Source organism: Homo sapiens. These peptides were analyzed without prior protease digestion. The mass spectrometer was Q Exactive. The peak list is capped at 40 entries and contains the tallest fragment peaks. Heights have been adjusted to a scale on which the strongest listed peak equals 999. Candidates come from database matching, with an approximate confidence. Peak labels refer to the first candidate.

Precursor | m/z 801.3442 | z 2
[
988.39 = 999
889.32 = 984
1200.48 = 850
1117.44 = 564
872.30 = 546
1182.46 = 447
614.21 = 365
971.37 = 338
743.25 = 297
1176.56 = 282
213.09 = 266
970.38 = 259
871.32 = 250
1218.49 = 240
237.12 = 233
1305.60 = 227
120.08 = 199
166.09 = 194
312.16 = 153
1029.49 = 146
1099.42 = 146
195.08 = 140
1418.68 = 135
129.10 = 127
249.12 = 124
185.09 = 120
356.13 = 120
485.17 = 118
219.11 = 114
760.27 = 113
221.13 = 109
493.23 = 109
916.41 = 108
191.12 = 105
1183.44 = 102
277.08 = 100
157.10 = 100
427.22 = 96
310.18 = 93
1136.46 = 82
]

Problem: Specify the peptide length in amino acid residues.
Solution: The peptide has 13 residues.

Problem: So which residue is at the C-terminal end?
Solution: Phenylalanine [F].

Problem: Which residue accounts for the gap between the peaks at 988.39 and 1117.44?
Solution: For a gap of 129.05, the match is glutamate (E), with residue mass 129.04.

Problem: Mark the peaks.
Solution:
166.09	y1
219.11	y2-18
221.13	internal-TF-28
237.12	y2
249.12	internal-TF
277.08	internal-M[+15.9949]E
356.13	b3-17
485.17	b4-17
614.21	b5-17
743.25	b6-17
760.27	b6
871.32	b7-18
872.30	b7-17
889.32	b7
970.38	b8-18
971.37	b8-17
988.39	b8
1099.42	b9-18
1117.44	b9
1200.48	b10-18
1218.49	b10

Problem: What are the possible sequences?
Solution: QPM[+15.9949]EEEEVETFAF (0.99)

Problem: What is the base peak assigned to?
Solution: The ion b8 gives the peak at m/z 988.39; it corresponds to the first 8 residues (QPMEEEEV), charge 1+.

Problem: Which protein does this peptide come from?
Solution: Heat shock protein HSP 90-alpha A2 (HSP90AA2P, Q14568), residues 10 to 22 (shared; other genes: 1).

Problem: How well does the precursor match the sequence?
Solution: With a calculated m/z of 801.3374, the error comes to +8.4 ppm.

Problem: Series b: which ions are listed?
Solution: b6, b7, b8, b9 and b10.